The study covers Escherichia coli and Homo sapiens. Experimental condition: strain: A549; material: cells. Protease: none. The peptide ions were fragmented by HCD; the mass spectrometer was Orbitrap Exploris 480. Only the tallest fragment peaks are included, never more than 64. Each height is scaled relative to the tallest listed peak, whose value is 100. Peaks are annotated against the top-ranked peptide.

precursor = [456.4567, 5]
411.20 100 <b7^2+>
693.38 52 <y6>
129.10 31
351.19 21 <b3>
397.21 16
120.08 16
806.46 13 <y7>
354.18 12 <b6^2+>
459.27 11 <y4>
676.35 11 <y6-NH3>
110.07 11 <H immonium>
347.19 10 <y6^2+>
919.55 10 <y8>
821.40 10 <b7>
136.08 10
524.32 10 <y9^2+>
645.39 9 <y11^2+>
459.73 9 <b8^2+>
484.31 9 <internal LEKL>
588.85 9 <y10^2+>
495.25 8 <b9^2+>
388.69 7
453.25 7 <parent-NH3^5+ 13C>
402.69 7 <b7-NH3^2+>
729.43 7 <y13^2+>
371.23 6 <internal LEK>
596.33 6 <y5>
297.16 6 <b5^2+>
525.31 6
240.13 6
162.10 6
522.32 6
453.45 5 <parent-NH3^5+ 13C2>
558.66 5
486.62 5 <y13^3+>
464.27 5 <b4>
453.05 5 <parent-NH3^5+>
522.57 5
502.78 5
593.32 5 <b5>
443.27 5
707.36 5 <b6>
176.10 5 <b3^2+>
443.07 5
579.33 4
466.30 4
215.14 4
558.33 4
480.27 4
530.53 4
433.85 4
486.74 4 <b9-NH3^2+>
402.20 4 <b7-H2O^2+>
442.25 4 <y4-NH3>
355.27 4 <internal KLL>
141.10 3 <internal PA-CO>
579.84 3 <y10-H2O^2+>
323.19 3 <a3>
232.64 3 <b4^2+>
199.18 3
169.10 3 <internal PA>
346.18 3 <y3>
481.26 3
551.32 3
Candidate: RGHLENNPALEKLLPHIRGN
Assignment confidence: firm, 99%
Modifications: none
Calculated mass: 2277.2454 Da
Bonds covered: 15 of 19
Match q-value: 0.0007
Residues the ladder does not order: R1-H3, R18-N20